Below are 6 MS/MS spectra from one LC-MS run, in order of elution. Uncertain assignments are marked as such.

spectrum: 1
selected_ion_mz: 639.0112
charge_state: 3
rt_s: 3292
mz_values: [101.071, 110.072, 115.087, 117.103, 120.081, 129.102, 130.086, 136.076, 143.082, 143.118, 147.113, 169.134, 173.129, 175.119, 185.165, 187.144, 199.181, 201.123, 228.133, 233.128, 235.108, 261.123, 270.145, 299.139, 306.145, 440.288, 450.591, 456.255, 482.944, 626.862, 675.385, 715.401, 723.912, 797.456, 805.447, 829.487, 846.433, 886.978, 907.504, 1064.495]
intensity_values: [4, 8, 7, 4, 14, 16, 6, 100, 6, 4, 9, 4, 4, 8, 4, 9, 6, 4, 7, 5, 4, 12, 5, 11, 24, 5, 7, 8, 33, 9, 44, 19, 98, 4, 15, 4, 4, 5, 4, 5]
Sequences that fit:
- AAYYPPSQIAQLRPSPR [90%]
Elemental formula: C87H135N25O24
Monoisotopic mass: 1914.0112 Da
Share of listed intensity explained: 68%
Protein: Polyadenylate-binding protein 1 (PABPC1, P11940)
Organism: Homo sapiens
Measured neutral mass: 1914.012 Da
Fragment matches: 101.07 (imm. Q); 115.09 (a2); 136.08 (imm. Y); 143.08 (b2); 175.12 (y1); 233.13 (internal YP-CO); 235.11 (internal AY); 261.12 (internal YP); 306.15 (b3); 456.26 (y4); 626.86 (y11²⁺); 675.39 (y12²⁺); 715.40 (y13-NH3²⁺); 723.91 (y13²⁺); 805.45 (y14²⁺); 886.98 (y15²⁺); 907.50 (y8-NH3)

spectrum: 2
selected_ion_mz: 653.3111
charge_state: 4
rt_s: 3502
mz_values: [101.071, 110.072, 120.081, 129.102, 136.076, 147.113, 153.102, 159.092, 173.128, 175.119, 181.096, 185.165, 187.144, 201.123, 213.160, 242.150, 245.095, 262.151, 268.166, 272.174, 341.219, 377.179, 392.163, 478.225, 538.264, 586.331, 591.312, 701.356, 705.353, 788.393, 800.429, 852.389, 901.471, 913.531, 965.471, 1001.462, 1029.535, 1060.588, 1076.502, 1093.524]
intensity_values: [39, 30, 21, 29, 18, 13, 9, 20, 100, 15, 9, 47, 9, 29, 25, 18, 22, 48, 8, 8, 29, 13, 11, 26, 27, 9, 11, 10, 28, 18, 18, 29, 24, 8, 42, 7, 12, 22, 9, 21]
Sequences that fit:
- TVATLWDGHAAVWHGYEVHGM[Oxidation]EK [60%]
- something else [40%]
Measured neutral mass: 2609.215 Da
Fragment matches: 110.07 (imm. H); 129.10 (y1-H2O); 136.08 (imm. Y); 147.11 (y1); 159.09 (imm. W); 173.13 (a2); 201.12 (b2); 242.15 (internal AAV); 1001.46 (y9-CH4SO)
Looks chimeric with: VLQLM[Oxidation]NLTDSR (2+), giving 175.12 (y1); 213.16 (b2); 262.15 (y2); 341.22 (b3); 377.18 (y3); 478.23 (y4); 591.31 (y5); 705.35 (y6); 852.39 (y7); 965.47 (y8); 1093.52 (y9)

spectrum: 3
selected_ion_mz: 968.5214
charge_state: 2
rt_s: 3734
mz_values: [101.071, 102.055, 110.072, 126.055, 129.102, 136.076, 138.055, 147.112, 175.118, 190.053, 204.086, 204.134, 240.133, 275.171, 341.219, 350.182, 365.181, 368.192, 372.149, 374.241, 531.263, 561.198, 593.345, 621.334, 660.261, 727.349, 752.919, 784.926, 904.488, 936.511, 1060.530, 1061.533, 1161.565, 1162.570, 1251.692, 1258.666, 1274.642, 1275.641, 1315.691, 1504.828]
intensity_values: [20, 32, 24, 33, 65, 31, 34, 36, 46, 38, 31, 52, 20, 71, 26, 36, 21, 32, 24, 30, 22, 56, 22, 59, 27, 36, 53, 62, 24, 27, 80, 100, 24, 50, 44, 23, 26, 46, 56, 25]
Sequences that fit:
- [Gln->pyro-Glu]-QKQPGVGPASVM[Oxidation]VGNLVAGK [90%]
Elemental formula: C84H142N24O26S
Monoisotopic mass: 1935.0248 Da
Share of listed intensity explained: 42%
Protein: Disco-interacting protein 2 homolog B (DIP2B, Q9P265)
Organism: Homo sapiens
Measured neutral mass: 1935.028 Da
Fragment matches: 101.07 (imm. Q); 129.10 (y1-H2O); 147.11 (y1); 204.13 (y2); 240.13 (b2); 275.17 (y3); 341.22 (internal LVAG); 350.18 (b3-H2O); 368.19 (b3); 374.24 (y4); 621.33 (b6); 784.93 (y17²⁺); 904.49 (y9); 936.51 (p-CH4SO²⁺); 1161.57 (b12-H2O); 1258.67 (y13); 1315.69 (y14)

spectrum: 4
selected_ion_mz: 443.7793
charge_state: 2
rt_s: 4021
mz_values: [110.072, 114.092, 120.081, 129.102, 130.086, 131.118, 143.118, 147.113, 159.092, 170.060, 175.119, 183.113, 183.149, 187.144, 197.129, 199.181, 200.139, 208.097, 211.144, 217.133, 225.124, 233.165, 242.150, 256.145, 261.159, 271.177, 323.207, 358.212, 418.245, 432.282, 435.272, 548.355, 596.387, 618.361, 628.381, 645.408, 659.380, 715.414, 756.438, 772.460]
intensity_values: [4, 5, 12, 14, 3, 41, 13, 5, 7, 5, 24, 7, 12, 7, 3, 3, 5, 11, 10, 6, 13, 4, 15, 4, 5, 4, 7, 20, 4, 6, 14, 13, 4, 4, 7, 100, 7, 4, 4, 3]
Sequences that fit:
- LQPLFLR [98%]
Elemental formula: C43H71N11O9
Monoisotopic mass: 885.5436 Da
Share of listed intensity explained: 61%
Protein: Transmembrane protein 121B (TMEM121B, Q9BXQ6)
Organism: Homo sapiens
Measured neutral mass: 885.544 Da
Fragment matches: 120.08 (imm. F); 175.12 (y1); 183.15 (internal PL-CO); 211.14 (internal PL); 225.12 (b2-NH3); 233.17 (internal LF-CO); 242.15 (b2); 261.16 (internal LF); 271.18 (y2-NH3); 323.21 (y5²⁺); 358.21 (internal PLF); 418.25 (y3-NH3); 435.27 (y3); 548.36 (y4); 628.38 (y5-NH3); 645.41 (y5); 756.44 (y6-NH3)

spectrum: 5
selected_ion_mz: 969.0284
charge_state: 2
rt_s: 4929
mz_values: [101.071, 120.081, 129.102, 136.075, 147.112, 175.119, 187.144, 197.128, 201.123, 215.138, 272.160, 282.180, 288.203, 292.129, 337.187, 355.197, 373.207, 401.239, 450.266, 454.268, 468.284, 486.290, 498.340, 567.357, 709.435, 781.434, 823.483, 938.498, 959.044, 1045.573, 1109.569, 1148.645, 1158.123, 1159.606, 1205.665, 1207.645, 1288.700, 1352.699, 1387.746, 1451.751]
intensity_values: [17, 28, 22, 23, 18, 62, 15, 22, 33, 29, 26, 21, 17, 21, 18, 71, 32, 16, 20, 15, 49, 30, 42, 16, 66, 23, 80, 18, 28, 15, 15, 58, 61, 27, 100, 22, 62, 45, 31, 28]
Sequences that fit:
- SALTLVM[Oxidation]GPLDNPNPILR [99%]
Elemental formula: C85H145N23O26S
Monoisotopic mass: 1936.0452 Da
Share of listed intensity explained: 61%
Protein: HEAT repeat-containing protein 5B (HEATR5B, Q9P2D3)
Organism: Homo sapiens
Measured neutral mass: 1936.042 Da
Fragment matches: 175.12 (y1); 187.14 (internal LT-CO); 197.13 (internal LT-H2O); 215.14 (internal LT); 272.16 (b3); 288.20 (y2); 355.20 (b4-H2O); 373.21 (b4); 468.28 (b5-H2O); 486.29 (b5); 498.34 (y4); 709.44 (y6); 823.48 (y7); 938.50 (y8); 1148.65 (y10); 1205.67 (y11); 1288.70 (y12-CH4SO); 1352.70 (y12)

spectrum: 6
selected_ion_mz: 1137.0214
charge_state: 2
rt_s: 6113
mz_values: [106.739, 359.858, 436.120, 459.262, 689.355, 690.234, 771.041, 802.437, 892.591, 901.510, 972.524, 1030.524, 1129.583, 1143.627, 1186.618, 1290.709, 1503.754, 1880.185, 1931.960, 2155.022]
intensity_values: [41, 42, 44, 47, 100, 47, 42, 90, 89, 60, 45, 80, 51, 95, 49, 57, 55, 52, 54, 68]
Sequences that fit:
- QGDENYM[Oxidation]EFLEVLTEGLNR [90%]
Elemental formula: C97H149N25O36S
Monoisotopic mass: 2272.0318 Da
Share of listed intensity explained: 41%
Protein: Solute carrier family 12 member 7 (SLC12A7, Q9Y666)
Organism: Homo sapiens
Measured neutral mass: 2272.028 Da
Fragment matches: 459.26 (y4); 689.36 (y6); 690.23 (b6-NH3); 802.44 (y7); 901.51 (y8); 1143.63 (y10); 1290.71 (y11)

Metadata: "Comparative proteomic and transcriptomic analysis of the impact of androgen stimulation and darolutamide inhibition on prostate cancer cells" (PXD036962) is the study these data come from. The sample derives from Homo sapiens. The sample: strain: VCaP; material: prostate cancer cell line. Digestion: trypsin. The peptide ions were fragmented by HCD; the mass spectrometer was Q Exactive Plus.